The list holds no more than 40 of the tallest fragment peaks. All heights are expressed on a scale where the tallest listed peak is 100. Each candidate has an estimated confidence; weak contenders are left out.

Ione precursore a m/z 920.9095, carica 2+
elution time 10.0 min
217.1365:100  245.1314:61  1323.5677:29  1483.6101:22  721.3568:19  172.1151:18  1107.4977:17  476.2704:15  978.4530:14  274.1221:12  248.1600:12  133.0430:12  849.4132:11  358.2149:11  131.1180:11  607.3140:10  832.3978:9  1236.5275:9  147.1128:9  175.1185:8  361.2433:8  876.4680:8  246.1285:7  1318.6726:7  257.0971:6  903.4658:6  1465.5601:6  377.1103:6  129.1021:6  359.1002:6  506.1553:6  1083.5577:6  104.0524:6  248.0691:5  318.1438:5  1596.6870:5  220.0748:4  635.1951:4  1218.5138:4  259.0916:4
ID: MIIC(cam)SEEEQNMDLTK - confident, 99%
Mods: carbamidomethylation on C4; Explained intensity: 81%; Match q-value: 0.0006; Neutral mass: 1839.804 Da; Stretches of unproven order: M1-I2
Matched peaks:
y1: 147.1128
y2: 248.1600
y3: 361.2433
y4: 476.2704
y5: 607.3140
y6: 721.3568
y7: 849.4132
y8: 978.4530
y9: 1107.4977
y10: 1236.5275
y11: 1323.5677
y12: 1483.6101
y13: 1596.6870
b2: 245.1314
b3: 358.2149
y1-H2O: 129.1021
a2: 217.1365
C(cam)S-CO internal: 220.0748
IC(cam)-CO internal: 246.1285
C(cam)S internal: 248.0691
EE internal: 259.0916
IC(cam) internal: 274.1221
C(cam)SE-H2O internal: 359.1002
C(cam)SE internal: 377.1103
C(cam)SEE internal: 506.1553
imm M: 104.0524
imm C(cam): 133.0430

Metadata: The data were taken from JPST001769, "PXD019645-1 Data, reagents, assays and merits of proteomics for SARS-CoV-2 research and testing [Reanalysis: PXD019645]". Digestion: trypsin. Data acquired on Orbitrap Fusion Lumos.